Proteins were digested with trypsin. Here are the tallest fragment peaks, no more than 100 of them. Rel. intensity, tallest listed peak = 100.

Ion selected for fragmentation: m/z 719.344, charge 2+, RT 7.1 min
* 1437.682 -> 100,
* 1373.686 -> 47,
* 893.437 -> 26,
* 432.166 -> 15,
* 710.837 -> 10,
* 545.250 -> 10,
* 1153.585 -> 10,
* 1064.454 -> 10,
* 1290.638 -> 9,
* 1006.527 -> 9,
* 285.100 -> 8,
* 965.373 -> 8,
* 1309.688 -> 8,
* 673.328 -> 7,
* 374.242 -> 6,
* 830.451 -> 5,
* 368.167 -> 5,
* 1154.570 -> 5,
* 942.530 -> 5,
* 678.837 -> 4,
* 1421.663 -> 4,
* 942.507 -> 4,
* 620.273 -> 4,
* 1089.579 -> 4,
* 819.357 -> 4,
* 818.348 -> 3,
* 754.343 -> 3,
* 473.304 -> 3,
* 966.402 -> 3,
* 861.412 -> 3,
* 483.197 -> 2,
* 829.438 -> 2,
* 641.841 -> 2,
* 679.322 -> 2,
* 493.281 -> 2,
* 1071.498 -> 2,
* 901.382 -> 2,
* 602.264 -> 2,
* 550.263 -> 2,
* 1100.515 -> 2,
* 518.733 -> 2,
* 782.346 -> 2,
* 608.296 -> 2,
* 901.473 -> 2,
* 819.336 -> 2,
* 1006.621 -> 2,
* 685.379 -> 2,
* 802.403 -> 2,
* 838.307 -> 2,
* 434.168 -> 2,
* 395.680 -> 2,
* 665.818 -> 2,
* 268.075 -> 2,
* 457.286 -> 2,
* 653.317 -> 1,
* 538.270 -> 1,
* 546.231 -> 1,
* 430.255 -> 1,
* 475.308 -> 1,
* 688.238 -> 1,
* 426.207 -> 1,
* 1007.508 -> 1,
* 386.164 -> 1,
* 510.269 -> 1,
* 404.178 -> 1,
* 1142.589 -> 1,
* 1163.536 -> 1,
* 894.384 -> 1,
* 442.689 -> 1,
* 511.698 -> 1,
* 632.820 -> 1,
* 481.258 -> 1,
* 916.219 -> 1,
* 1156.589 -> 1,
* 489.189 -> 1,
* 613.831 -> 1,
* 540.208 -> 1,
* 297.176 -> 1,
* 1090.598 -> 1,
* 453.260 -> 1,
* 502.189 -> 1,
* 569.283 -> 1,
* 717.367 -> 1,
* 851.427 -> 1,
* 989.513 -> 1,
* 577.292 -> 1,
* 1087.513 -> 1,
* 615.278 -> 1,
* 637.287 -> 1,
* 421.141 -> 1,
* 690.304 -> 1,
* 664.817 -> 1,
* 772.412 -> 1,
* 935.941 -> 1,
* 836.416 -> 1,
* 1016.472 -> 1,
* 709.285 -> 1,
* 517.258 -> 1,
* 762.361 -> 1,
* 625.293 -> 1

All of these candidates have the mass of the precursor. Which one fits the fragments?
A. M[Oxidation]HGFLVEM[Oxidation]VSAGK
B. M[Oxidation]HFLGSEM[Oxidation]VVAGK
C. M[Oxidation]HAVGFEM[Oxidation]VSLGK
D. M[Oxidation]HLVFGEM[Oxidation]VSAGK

Best fit: B

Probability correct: 99%
Ion assignments: 1437.682 = p | 893.437 = y9 | 432.166 = b3 | 710.837 = p-17^2 | 545.250 = b4 | 1153.585 = y11 | 1064.454 = b9 | 1290.638 = y12 | 1006.527 = y10 | 285.100 = b2 | 965.373 = b8 | 374.242 = y4 | 368.167 = b3-64 | 819.357 = b7 isotope | 818.348 = b7 | 754.343 = b7-64 | 473.304 = y5 | 483.197 = b8^2 | 829.438 = y9-64 | 901.382 = b8-64 | 602.264 = b5 | 685.379 = y7-64 | 538.270 = b5-64 | 404.178 = a3 | 1163.536 = b10 | 989.513 = y10-17 | 577.292 = y11^2 | 637.287 = b12-18^2 | 772.412 = y8-64 | 836.416 = y8 | 517.258 = a4